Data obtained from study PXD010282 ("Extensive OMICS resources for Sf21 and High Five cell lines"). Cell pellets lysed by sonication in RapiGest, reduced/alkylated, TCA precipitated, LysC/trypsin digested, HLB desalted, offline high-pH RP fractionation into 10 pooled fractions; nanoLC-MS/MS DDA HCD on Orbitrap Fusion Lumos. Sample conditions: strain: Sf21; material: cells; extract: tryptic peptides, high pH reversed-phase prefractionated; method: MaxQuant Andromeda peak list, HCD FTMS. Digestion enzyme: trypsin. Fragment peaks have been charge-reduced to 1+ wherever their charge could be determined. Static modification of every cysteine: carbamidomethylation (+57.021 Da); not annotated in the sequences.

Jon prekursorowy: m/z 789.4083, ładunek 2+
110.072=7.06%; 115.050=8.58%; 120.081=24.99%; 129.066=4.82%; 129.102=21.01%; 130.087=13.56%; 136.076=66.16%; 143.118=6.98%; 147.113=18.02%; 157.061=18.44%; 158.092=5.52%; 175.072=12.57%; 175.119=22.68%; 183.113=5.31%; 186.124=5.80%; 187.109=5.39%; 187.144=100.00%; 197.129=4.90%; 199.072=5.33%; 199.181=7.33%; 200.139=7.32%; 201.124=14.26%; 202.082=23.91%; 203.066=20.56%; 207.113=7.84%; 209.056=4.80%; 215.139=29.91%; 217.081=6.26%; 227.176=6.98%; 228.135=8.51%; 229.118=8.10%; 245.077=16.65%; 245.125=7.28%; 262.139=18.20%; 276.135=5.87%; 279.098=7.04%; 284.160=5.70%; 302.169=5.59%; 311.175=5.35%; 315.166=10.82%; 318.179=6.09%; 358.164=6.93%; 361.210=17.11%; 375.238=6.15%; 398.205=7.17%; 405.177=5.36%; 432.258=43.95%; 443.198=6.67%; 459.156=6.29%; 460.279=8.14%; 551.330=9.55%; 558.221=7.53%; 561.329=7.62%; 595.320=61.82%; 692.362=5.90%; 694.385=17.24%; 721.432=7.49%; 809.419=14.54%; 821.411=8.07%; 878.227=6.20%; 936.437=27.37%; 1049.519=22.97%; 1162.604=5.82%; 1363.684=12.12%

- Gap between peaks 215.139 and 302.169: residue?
  The match is serine (S): gap 87.030, residue mass 87.032.

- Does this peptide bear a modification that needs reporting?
  None to report.

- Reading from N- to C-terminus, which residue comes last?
  Lysine, i.e. K.

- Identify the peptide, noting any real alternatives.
  TLSNLLDEMTVVDK [0.99]

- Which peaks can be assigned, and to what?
  147.113 y1 +K, 262.139 y2 +D, 361.210 y3 +V, 460.279 y4 +V, 561.329 y5 +T, 692.362 y6 +M, 821.411 y7 +E, 936.437 y8 +D, 1049.519 y9 +L, 1162.604 y10 +L, 1363.684 y12 +SN, 215.139 b2 +TL, 302.169 b3 +S, 129.102 y1-H2O, 130.087 y1-NH3, 197.129 b2-H2O, 284.160 b3-H2O, 398.205 b4-H2O, 187.144 a2, 315.166 LSN internal, 358.164 LDE internal

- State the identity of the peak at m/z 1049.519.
  m/z 1049.519 represents y9, namely the last 9 residues (LDEMTVVDK), charge 1+.